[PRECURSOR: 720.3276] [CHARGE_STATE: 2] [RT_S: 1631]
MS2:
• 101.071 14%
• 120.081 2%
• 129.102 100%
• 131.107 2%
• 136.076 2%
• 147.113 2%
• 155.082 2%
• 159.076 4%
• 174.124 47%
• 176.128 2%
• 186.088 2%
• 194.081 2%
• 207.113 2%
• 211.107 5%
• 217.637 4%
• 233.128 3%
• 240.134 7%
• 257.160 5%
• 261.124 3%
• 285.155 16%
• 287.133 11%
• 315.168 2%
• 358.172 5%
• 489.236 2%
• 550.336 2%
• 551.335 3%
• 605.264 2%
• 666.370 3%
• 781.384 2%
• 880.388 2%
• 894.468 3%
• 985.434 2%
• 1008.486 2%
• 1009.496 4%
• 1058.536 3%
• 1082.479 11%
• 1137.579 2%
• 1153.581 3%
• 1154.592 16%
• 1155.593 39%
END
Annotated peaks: {"101.071": "Q immonium", "120.081": "F immonium", "129.102": "y1-H2O", "136.076": "Y immonium", "147.113": "y1", "159.076": "b2", "287.133": "b3", "315.168": "y3", "358.172": "b4", "985.434": "y9", "1082.479": "y10"}
Call: TGQAPGFSYTDAN[Ammonia-loss]K (very low)

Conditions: Species sampled: Homo sapiens. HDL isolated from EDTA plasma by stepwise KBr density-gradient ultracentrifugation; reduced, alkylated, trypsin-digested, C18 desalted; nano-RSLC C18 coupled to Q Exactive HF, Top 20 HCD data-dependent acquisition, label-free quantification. The sample: material: HDL from plasma; clinical group: healthy control (potential kidney donor). The peptides come from proteins digested with trypsin.